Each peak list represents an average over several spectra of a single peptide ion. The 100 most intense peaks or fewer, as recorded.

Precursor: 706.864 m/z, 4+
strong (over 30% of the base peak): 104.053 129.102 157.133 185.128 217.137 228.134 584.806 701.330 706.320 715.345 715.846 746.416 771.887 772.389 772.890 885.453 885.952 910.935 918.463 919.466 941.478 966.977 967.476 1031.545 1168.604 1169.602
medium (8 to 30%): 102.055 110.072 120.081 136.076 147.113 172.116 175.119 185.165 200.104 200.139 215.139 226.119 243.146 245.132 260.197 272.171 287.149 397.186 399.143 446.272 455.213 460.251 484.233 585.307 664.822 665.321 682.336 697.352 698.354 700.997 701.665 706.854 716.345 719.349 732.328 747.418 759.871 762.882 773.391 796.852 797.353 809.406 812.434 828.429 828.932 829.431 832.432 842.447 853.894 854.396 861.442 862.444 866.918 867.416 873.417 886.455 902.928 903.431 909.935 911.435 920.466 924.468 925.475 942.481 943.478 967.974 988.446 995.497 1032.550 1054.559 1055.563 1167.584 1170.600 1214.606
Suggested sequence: MLNKPVEELN(deam)IITC(cam)HLGN(deam)GGSVSAIR
ID confidence: 0.99
Also possible: nothing close
PTMs: deamidation on N10, carbamidomethylation on C14 and deamidation on N18
Chemical formula: C120H202N34O40S2
Theoretical neutral mass: 2823.4259 Da
Bonds covered: 15 of 25
Protein: Acetate kinase (ackA, P0A6A3)
Species: Escherichia coli
Order not shown by the fragments: M1-L2, N3-E7, G19-V22, S23-I25
Fragment ions:
102.06	immonium E
104.05	immonium M
110.07	immonium H
157.13	int(AI-CO)
175.12	y1
185.13	int(AI)
200.14	int(LN-CO)
215.14	int(IT)
217.14	a2
228.13	int(LN)
243.15	int(NK)
245.13	b2
399.14	int(TC(cam)H)
446.27	y4
455.21	int(PVEE)
584.81	y12++
585.31	y12++ isotope
664.82	y13++
665.32	y13++ isotope
706.85	precursor++++
715.35	y14++
715.85	y14++ isotope
716.35	y14++ 2nd isotope
746.42	y8
747.42	y8 isotope
762.88	y15-H2O++
771.89	y15++
772.39	y15++ isotope
772.89	y15++ 2nd isotope
773.39	y15++ 3rd isotope
812.43	b7
828.43	y16++
828.93	y16++ isotope
829.43	y16++ 2nd isotope
861.44	y9
862.44	y9 isotope
918.46	y10
919.47	y10 isotope
920.47	y10 2nd isotope
941.48	b8
942.48	b8 isotope
943.48	b8 2nd isotope
1031.55	y11
1032.55	y11 isotope
1054.56	b9
1055.56	b9 isotope
1168.60	y12
1169.60	y12 isotope
1170.60	y12 2nd isotope

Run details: Organism: Escherichia coli. Precursors were fragmented using HCD.